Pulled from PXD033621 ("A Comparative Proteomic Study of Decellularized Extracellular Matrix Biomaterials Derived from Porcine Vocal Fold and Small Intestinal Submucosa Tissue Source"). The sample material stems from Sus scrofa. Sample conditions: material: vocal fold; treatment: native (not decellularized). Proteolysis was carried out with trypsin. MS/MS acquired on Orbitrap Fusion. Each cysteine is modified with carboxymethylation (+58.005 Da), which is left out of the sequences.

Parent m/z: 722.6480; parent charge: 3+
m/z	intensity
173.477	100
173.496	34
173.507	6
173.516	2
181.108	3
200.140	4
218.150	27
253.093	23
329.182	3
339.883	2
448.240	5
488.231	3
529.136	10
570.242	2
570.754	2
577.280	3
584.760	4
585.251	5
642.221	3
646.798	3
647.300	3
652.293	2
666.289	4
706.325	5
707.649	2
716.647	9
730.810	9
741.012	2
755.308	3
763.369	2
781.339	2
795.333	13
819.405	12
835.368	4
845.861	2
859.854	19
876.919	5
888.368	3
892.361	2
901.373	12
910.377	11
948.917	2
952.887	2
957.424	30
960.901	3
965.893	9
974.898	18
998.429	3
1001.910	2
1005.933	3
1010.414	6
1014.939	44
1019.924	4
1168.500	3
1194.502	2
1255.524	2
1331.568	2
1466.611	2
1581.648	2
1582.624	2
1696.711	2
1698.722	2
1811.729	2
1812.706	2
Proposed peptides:
1. HDCDLLREQYEEETEAK	99%
PTMs: only the fixed ones
Calculated monoisotopic mass: 2164.9219 Da
Precursor mass error: +0.1 ppm
Intensity explained: 60%
Neutral mass: 2164.922 Da
Order not shown by the fragments: E8-Q9
Labelled peaks: 218.150 [y2], 448.240 [y4], 577.280 [y5], 706.325 [y6], 835.368 [y7], 998.429 [y8], 1255.524 [y10], 819.405 [y13++], 876.919 [y14++], 957.424 [y15++], 1014.939 [y16++], 253.093 [b2], 529.136 [b4], 642.221 [b5], 755.308 [b6], 1168.500 [b9], 584.760 [b9++], 1331.568 [b10], 666.289 [b10++], 730.810 [b11++], 795.333 [b12++], 859.854 [b13++], 910.377 [b14++], 974.898 [b15++], 1010.414 [b16++], 200.140 [y2-H2O], 329.182 [y3-H2O], 948.917 [y15-NH3++], 1005.933 [y16-H2O++], 901.373 [b14-H2O++], 965.893 [b15-H2O++], 1001.910 [b16-NH3++], 716.647 [parent-H2O+++]